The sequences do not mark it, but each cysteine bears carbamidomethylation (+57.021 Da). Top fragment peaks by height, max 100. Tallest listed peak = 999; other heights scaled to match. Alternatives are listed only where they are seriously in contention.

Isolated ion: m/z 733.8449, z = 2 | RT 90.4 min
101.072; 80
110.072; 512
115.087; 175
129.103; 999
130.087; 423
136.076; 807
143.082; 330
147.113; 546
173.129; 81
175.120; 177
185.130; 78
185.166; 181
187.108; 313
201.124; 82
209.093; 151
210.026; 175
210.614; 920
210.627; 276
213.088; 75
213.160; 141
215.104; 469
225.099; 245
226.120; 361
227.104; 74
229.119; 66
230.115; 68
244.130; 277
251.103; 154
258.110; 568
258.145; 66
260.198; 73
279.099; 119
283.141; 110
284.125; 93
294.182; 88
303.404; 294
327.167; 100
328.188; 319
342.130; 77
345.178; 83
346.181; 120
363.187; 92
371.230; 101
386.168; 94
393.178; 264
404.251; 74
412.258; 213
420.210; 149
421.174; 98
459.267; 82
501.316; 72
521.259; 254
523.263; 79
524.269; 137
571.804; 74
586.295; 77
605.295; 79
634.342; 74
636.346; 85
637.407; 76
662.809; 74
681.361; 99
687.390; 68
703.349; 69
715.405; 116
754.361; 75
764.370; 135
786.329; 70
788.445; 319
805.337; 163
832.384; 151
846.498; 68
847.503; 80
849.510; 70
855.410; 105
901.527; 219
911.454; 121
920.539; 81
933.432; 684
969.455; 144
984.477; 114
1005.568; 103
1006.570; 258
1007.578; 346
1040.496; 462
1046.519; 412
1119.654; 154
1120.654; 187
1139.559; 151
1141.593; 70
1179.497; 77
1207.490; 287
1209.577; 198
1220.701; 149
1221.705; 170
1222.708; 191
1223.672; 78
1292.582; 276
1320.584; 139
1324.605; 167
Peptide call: AADYLTEYNSGIK with a sodium ion in place of a proton (+21.982 Da) (unlocalised)
Conf.: good
Protein: Succinate--CoA ligase [ADP/GDP-forming] subunit alpha, mitochondrial (Scsalpha1, Q94522) | Position in protein: 248-260 | Species: Drosophila melanogaster | Measured neutral mass: 1465.675 Da
Explained peaks:
  115.087 a(2)
  129.103 y(1)-H2O
  130.087 y(1)-NH3
  136.076 immonium Y
  143.082 b(2)
  147.113 y(1)
  230.115 a(3)
  258.110 b(3)
  258.145 internal-SGI
  260.198 y(2)
  393.178 a(4)
  404.251 y(4)
  421.174 b(4)
  605.295 y(10)^2
  662.809 y(11)^2
  681.361 y(6)
  786.329 b(7)
  832.384 y(7)
  933.432 y(8)
  1046.519 y(9)
  1179.497 a(11)
  1207.490 b(11)
  1209.577 y(10)
  1292.582 a(12)
  1320.584 b(12)
  1324.605 y(11)

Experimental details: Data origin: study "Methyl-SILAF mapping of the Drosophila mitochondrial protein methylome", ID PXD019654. The sample was obtained from Drosophila melanogaster. The digest was prepared with trypsin. Spectra were acquired by HCD fragmentation.